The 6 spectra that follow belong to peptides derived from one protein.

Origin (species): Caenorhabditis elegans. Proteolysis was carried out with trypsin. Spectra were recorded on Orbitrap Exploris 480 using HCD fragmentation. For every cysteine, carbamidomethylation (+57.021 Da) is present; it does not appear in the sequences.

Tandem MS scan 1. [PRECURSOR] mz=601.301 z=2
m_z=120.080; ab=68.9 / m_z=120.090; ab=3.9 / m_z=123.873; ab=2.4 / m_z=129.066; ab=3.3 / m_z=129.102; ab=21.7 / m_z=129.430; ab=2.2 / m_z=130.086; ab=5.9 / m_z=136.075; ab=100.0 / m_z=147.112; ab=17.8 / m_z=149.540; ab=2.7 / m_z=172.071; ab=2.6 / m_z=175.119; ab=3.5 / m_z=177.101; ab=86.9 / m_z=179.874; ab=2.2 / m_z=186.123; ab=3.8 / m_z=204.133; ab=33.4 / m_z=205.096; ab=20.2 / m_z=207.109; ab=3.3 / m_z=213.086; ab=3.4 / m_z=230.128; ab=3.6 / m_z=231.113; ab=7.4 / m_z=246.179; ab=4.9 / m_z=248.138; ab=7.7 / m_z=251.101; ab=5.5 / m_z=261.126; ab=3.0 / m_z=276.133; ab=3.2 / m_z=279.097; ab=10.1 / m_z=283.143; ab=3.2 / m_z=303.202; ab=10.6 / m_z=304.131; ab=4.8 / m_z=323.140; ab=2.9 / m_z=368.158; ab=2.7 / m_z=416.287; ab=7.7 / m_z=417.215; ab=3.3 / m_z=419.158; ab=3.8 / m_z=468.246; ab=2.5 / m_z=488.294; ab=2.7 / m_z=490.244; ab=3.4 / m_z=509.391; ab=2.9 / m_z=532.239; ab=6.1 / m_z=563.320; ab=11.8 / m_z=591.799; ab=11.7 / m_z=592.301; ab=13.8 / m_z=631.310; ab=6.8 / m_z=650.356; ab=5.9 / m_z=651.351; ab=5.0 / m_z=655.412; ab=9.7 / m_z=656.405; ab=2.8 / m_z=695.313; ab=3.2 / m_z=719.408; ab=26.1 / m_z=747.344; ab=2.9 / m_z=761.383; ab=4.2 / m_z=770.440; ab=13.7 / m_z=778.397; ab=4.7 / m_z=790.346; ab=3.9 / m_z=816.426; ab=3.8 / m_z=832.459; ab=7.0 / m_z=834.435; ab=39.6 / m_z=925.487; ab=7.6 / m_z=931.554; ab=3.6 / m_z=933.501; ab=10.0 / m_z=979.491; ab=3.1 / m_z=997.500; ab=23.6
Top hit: GFYDGVM(+15.99)LVGK
Confidence: 0.99
Assigned peaks:
120.080	F immonium
129.102	y(1)-H2O
130.086	y(1)-NH3
136.075	Y immonium
147.112	y(1)
177.101	a(2)
186.123	y(2)-H2O
204.133	y(2)
205.096	b(2)
251.101	int YD-CO
261.126	int M(+15.99)L
279.097	int YD
303.202	y(3)
304.131	int GVM(+15.99)
368.158	b(3)
416.287	y(4)
417.215	int GVM(+15.99)L
419.158	int DGVM(+15.99)
490.244	y(9)-H2O 2+
563.320	y(5)
655.412	y(7)-CH4SO
719.408	y(7)
770.440	y(8)-CH4SO
816.426	y(8)-H2O
834.435	y(8)
933.501	y(9)-CH4SO
979.491	y(9)-H2O
997.500	y(9)

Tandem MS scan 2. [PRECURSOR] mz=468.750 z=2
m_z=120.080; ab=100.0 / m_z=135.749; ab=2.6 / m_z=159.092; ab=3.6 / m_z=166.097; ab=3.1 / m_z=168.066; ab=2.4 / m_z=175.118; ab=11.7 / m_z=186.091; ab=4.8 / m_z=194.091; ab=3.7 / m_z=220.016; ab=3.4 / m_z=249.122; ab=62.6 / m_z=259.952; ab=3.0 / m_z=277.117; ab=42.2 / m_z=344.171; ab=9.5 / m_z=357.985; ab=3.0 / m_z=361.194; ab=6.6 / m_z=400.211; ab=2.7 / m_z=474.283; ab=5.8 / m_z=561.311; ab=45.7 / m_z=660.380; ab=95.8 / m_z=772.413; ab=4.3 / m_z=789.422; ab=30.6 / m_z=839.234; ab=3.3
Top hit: FEVSLWR
Confidence: 0.99
Assigned peaks:
120.080	F immonium
159.092	W immonium
175.118	y(1)
249.122	a(2)
277.117	b(2)
344.171	y(2)-NH3
361.194	y(2)
474.283	y(3)
561.311	y(4)
660.380	y(5)
789.422	y(6)

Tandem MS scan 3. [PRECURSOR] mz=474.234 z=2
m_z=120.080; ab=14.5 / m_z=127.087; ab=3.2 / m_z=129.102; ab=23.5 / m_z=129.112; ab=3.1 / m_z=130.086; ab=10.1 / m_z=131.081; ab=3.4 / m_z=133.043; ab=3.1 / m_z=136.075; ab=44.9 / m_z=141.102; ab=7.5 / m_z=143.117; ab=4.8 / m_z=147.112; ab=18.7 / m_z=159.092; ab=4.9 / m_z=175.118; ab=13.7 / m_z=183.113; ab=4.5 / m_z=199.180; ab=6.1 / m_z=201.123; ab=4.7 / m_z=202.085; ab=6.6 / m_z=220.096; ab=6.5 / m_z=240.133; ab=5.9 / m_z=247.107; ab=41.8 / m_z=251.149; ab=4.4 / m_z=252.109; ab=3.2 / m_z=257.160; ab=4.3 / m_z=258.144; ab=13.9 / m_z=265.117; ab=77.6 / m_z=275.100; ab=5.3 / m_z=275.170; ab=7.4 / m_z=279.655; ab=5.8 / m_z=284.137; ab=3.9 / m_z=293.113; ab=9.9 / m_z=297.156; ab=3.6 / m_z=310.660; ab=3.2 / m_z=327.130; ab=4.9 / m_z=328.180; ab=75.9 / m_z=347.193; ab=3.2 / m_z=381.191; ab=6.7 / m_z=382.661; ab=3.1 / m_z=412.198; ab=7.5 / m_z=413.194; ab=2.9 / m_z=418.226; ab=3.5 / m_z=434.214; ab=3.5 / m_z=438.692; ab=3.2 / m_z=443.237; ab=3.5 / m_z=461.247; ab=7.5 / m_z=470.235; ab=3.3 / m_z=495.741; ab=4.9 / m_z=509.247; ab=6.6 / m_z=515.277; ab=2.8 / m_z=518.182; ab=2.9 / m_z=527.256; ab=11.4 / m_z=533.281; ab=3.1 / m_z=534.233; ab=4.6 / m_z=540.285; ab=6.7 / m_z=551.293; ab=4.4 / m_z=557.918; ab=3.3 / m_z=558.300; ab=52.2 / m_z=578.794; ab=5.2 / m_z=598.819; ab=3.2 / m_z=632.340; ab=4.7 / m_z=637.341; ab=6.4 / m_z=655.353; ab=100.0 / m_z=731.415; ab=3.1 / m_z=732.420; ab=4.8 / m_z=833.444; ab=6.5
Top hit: EYPPWQK
Confidence: 0.99
Assigned peaks:
129.102	y(1)-H2O
130.086	y(1)-NH3
136.075	Y immonium
147.112	y(1)
159.092	W immonium
257.160	y(2)-H2O
258.144	y(2)-NH3
265.117	a(2)
275.100	b(2)-H2O
275.170	y(2)
279.655	y(4) 2+
284.137	int PW
293.113	b(2)
328.180	y(5) 2+
381.191	int PPW
412.198	int PWQ
443.237	y(3)-H2O
461.247	y(3)
509.247	int PPWQ
558.300	y(4)
655.353	y(5)

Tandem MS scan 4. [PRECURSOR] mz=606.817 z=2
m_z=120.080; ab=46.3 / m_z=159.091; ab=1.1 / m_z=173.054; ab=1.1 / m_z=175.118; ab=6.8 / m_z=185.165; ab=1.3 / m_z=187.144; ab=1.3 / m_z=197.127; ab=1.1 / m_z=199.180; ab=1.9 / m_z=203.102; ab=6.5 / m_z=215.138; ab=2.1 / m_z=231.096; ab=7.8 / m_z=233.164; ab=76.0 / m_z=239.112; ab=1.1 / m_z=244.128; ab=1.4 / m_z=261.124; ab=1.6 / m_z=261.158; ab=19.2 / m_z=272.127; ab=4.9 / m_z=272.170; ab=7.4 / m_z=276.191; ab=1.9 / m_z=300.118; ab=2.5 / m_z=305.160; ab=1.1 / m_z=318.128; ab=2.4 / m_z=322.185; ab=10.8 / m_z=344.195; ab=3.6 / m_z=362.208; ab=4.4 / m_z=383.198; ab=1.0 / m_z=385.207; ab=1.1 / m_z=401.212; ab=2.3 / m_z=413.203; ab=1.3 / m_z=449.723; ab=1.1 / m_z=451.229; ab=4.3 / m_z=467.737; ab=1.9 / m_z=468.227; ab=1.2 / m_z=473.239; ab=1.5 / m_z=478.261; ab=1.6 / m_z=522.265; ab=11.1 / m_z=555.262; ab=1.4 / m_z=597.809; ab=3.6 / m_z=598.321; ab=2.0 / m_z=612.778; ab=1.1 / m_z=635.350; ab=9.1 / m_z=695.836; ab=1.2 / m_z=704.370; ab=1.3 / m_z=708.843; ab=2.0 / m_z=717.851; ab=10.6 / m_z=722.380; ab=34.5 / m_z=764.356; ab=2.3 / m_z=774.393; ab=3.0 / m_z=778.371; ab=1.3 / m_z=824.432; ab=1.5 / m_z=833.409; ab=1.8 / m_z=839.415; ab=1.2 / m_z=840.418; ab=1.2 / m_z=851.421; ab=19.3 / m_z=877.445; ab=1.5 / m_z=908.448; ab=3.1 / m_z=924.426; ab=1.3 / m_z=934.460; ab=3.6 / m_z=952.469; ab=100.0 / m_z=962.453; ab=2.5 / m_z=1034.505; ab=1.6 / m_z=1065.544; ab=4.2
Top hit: FITESLAEFR
Confidence: 0.99
Assigned peaks:
120.080	F immonium
175.118	y(1)
187.144	int IT-CO
197.127	int IT-H2O
203.102	int TE-CO
215.138	int IT
231.096	int TE
233.164	a(2)
261.158	b(2)
300.118	int TES-H2O
305.160	y(2)-NH3
318.128	int TES
322.185	y(2)
344.195	b(3)-H2O
362.208	b(3)
451.229	y(3)
467.737	y(8)-H2O 2+
468.227	y(8)-NH3 2+
473.239	b(4)-H2O
522.265	y(4)
597.809	precursor-H2O 2+
635.350	y(5)
704.370	y(6)-H2O
722.380	y(6)
833.409	y(7)-H2O
851.421	y(7)
934.460	y(8)-H2O
952.469	y(8)
1065.544	y(9)

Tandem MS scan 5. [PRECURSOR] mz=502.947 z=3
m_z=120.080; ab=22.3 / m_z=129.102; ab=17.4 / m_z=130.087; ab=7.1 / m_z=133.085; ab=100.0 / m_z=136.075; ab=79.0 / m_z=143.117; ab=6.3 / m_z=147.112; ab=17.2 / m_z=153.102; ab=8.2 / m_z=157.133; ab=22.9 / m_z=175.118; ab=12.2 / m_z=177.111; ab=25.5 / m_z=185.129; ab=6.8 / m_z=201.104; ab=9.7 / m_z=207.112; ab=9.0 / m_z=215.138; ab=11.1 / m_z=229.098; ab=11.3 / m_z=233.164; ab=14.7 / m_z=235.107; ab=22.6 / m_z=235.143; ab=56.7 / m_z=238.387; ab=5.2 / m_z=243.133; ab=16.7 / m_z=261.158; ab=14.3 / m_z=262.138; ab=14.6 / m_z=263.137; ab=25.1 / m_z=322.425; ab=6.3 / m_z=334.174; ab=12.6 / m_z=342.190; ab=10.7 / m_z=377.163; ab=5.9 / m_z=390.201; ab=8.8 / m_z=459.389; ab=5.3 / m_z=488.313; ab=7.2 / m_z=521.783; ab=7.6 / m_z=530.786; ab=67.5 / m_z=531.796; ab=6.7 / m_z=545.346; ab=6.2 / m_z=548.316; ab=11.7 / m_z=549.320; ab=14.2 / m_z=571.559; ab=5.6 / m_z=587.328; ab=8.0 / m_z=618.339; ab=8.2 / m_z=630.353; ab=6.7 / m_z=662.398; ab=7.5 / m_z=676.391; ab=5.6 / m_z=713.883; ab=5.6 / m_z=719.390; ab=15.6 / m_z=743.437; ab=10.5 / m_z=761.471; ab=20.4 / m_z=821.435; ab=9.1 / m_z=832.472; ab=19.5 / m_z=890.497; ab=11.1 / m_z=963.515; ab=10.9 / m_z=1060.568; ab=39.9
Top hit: VYALPMLTIKDDK
Confidence: 0.99
Assigned peaks:
129.102	y(1)-H2O
130.087	y(1)-NH3
136.075	Y immonium
147.112	y(1)
157.133	int AL-CO
185.129	int AL
201.104	int PM-CO
207.112	int YA-CO
215.138	int LT
229.098	int PM
235.107	int YA
235.143	a(2)
262.138	y(2)
263.137	b(2)
334.174	b(3)
377.163	y(3)
521.783	y(9)-H2O 2+
530.786	y(9) 2+
587.328	y(10) 2+
618.339	y(5)
719.390	y(6)
832.472	y(7)
963.515	y(8)
1060.568	y(9)

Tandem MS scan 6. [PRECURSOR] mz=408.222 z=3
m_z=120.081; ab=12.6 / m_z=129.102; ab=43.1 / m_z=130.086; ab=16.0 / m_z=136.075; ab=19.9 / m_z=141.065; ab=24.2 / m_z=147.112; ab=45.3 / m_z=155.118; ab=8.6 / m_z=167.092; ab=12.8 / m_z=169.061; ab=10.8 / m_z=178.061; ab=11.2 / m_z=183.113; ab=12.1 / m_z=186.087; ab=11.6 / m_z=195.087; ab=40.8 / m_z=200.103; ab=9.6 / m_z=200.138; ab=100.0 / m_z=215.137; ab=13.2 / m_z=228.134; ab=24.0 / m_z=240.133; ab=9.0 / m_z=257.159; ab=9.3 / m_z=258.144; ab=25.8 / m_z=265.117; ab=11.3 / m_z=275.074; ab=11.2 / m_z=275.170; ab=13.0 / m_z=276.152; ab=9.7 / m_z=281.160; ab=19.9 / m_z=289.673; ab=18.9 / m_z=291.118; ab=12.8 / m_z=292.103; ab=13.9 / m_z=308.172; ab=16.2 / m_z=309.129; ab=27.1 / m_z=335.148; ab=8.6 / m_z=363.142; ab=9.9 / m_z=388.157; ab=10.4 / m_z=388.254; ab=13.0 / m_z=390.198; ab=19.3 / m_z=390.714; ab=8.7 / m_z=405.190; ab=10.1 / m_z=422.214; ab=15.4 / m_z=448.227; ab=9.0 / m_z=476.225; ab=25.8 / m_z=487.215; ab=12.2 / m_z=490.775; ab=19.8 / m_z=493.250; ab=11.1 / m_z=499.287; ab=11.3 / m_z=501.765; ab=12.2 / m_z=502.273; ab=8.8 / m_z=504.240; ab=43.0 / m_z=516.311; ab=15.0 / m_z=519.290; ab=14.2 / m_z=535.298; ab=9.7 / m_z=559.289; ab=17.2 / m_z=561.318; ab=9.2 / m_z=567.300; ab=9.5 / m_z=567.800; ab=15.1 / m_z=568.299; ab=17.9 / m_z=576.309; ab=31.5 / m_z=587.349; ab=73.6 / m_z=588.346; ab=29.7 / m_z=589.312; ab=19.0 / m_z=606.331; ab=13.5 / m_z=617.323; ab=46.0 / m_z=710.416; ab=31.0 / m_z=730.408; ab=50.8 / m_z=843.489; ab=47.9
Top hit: ANGHLLLNNEK
Confidence: 0.99
Assigned peaks:
129.102	y(1)-H2O
130.086	y(1)-NH3
147.112	y(1)
169.061	b(2)-NH3
186.087	b(2)
258.144	y(2)-H2O
276.152	y(2)
308.172	int GHL
309.129	int NGH
363.142	b(4)-NH3
390.198	y(3)
422.214	int NGHL
476.225	b(5)-NH3
487.215	y(4)-NH3
490.775	y(8) 2+
493.250	b(5)
504.240	y(4)
519.290	y(9) 2+
567.300	y(10)-H2O 2+
567.800	y(10)-NH3 2+
568.299	y(10)-NH3 2+ isotope
576.309	y(10) 2+
589.312	b(6)-NH3
606.331	b(6)
617.323	y(5)
730.408	y(6)
843.489	y(7)

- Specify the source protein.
  Leucine--tRNA ligase (lars-1, Q09996).

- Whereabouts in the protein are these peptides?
  VYALPMLTIKDDK (373-385), GFYDGVMLVGK (472-482), ANGHLLLNNEK (708-718), FITESLAEFR (907-916), EYPPWQK (947-953), FEVSLWR (1118-1124).

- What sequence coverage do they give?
  59 of its 1186 residues (5%).